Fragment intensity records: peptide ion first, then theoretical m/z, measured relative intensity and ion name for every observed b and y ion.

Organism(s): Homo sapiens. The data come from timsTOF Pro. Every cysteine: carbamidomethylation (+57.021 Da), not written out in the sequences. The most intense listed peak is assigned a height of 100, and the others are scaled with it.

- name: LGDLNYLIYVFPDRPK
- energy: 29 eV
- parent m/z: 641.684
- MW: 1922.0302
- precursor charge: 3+
380.211(97.4) = y6++
429.745(73.0) = y7++
511.277(100.0) = y8++
612.346(75.6) = y5
759.415(27.8) = y6
762.914(51.3) = y12++
902.498(17.4) = b8
905.480(93.1) = y15++
1021.547(27.8) = y8
1065.562(48.7) = b9
1134.631(67.8) = y9
END

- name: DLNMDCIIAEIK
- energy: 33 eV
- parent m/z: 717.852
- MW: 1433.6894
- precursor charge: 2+
229.118(58.3) = b2
260.197(38.8) = y2
343.161(69.6) = b3
389.239(33.8) = y3
460.277(100.0) = y4
474.202(26.6) = b4
573.361(83.5) = y5
589.229(23.2) = b5
686.445(16.0) = y6
749.259(38.0) = b6
846.475(36.7) = y7
862.343(16.0) = b7
961.502(27.0) = y8
975.427(28.3) = b8
1046.464(38.4) = b9
1092.543(31.2) = y9
1175.507(19.8) = b10
1206.586(39.2) = y10
1288.591(7.6) = b11
END

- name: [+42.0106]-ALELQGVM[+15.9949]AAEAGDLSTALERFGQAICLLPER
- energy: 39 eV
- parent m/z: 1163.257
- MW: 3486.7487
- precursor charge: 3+
787.413(84.3) = y6
794.917(100.0) = y13++
937.501(83.6) = y16++
1042.524(65.6) = b10
1159.102(78.4) = y21++
1166.578(20.9) = b22++
1195.089(64.2) = b23++
1259.118(95.5) = b24++
1446.223(62.7) = y27++
END

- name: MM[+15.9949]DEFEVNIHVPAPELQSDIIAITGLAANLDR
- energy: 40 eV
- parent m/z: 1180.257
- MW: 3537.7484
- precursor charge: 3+
588.310(84.7) = y5
659.347(55.2) = y6
670.221(55.8) = b5
765.342(73.0) = b13++
829.453(41.7) = y8
930.500(36.2) = y9
1005.547(68.1) = y19++
1099.990(100.0) = b19++
1213.074(71.8) = b21++
1227.706(42.9) = y12
1248.593(39.9) = b22++
END

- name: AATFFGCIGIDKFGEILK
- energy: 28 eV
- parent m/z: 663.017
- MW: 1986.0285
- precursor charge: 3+
475.271(27.8) = y8++
538.266(20.2) = b5
560.324(72.2) = y10++
616.866(58.6) = y11++
706.413(40.9) = y6
725.392(69.2) = y13++
798.926(100.0) = y14++
872.461(55.6) = y15++
922.984(87.9) = y16++
958.503(41.9) = y17++
END

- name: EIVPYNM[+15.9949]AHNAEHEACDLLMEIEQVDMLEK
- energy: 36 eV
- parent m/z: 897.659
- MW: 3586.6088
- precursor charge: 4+
243.134(28.4) = b2
342.202(60.3) = b3
431.721(55.4) = y7++
520.280(46.6) = y4
552.784(100.0) = y9++
617.305(69.1) = y10++
635.307(39.2) = y5
682.825(66.2) = y11++
716.361(37.3) = b6
734.375(38.7) = y6
862.434(46.1) = y7
941.896(77.0) = b16++
991.477(27.4) = y8
999.409(16.2) = b17++
1055.952(39.7) = b18++
1104.561(38.2) = y9
1233.603(39.2) = y10
1242.535(35.3) = b21++
1364.644(11.3) = y11
END

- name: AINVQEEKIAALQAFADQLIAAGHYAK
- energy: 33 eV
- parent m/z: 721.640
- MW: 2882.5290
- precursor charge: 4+
299.171(49.1) = b3
398.240(53.4) = b4
472.272(27.1) = y9++
513.285(43.7) = b9++
518.272(18.4) = y4
526.298(3.6) = b5
536.301(34.3) = y10++
548.803(30.0) = b10++
575.294(19.9) = y5
584.322(33.9) = b11++
593.814(46.6) = y11++
629.333(100.0) = y12++
640.864(26.0) = b12++
646.331(31.8) = y6
655.341(52.7) = b6
702.867(30.3) = y13++
717.368(74.7) = y7
738.386(44.0) = y14++
740.412(63.2) = b14++
784.384(46.6) = b7
802.415(44.0) = y15++
830.452(38.6) = y8
858.957(16.6) = y16++
894.476(38.3) = y17++
912.479(35.4) = b8
929.994(38.6) = y18++
943.536(24.9) = y9
986.536(33.9) = y19++
1071.595(14.4) = y10
1167.637(29.2) = b11
1280.721(26.0) = b12
1404.727(34.7) = y13
END

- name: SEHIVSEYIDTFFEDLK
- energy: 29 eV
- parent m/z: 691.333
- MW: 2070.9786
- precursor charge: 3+
399.705(100.0) = y6++
473.219(74.6) = b8++
566.293(71.9) = b5
651.335(86.0) = y5
653.325(34.2) = b6
782.368(55.3) = b7
798.403(55.3) = y6
899.451(50.0) = y7
945.431(35.1) = b8
1014.478(39.5) = y8
END

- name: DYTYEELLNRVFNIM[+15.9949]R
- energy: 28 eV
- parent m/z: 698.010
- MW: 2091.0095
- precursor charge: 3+
279.098(63.2) = b2
380.145(100.0) = b3
533.285(34.0) = y8++
543.209(34.4) = b4
549.281(48.6) = y4
589.827(50.9) = y9++
646.369(34.4) = y10++
649.307(67.0) = b10++
672.251(54.7) = b5
696.350(20.8) = y5
710.890(50.0) = y11++
772.375(42.9) = b12++
775.411(60.8) = y12++
795.418(11.8) = y6
801.294(14.1) = b6
856.943(28.8) = y13++
907.467(40.1) = y14++
END

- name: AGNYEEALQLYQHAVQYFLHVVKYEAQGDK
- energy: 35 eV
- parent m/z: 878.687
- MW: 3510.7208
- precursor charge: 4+
243.109(61.0) = b3
319.161(45.6) = y3
406.172(47.8) = b4
447.220(31.6) = y4
518.257(72.1) = y5
535.215(75.7) = b5
637.330(55.9) = y11++
735.294(16.2) = b7
848.378(16.2) = b8
912.968(28.7) = y15++
1037.526(100.0) = y9
1089.521(60.3) = b10
1130.579(77.9) = y19++
1252.584(14.7) = b11
END

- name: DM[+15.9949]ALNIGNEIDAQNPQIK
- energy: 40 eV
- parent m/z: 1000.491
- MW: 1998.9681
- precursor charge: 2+
334.107(29.7) = b3
388.255(33.9) = y3
447.191(81.8) = b4
485.308(96.4) = y4
561.234(71.5) = b5
599.351(100.0) = y5
674.318(40.6) = b6
727.410(35.8) = y6
731.339(39.4) = b7
798.447(29.7) = y7
913.474(40.6) = y8
974.425(69.7) = b9
1026.558(41.8) = y9
1087.509(35.2) = b10
1155.600(40.0) = y10
1269.643(31.5) = y11
1326.665(15.8) = y12
1439.749(5.5) = y13
END